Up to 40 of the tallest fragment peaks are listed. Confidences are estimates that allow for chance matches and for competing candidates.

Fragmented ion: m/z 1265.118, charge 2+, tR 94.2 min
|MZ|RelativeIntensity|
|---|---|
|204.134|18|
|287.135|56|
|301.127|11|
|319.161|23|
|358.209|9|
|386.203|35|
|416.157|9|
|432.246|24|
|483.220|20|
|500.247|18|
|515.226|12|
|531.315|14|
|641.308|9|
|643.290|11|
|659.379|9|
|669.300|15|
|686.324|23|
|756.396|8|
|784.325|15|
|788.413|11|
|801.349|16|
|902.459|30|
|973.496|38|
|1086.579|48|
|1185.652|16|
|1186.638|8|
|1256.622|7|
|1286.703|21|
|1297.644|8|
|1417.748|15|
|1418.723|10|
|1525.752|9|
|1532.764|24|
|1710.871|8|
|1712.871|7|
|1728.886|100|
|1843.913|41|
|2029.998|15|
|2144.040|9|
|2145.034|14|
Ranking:
1. SAQVNWDPVDMTVLANEQVIDGK: 0.99
Modified residues: none
Monoisotopic mass: 2528.2217 Da
Intensity explained: 90%
Backbone bonds with an ion: 18 of 22
Peak identities:
m/z 204.134: y2
m/z 287.135: b3
m/z 301.127: int. NW
m/z 319.161: y3
m/z 358.209: a4
m/z 386.203: b4
m/z 416.157: int. NWD
m/z 432.246: y4
m/z 483.220: b5-NH3
m/z 500.247: b5
m/z 515.226: int. VNWD
m/z 531.315: y5
m/z 659.379: y6
m/z 669.300: b6-NH3
m/z 686.324: b6
m/z 784.325: b7-NH3
m/z 788.413: y7
m/z 801.349: b7
m/z 902.459: y8
m/z 973.496: y9
m/z 1086.579: y10
m/z 1185.652: y11
m/z 1286.703: y12
m/z 1417.748: y13
m/z 1532.764: y14
m/z 1710.871: y16-H2O
m/z 1728.886: y16
m/z 1843.913: y17
m/z 2029.998: y18
m/z 2144.040: y19
m/z 2145.034: y19 isotope

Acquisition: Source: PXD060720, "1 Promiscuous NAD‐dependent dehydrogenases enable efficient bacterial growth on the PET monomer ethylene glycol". The sample material stems from Paracoccus denitrificans SD1. Sample conditions: material: cells. enzyme=trypsin. Measured on Orbitrap Exploris 480 (HCD).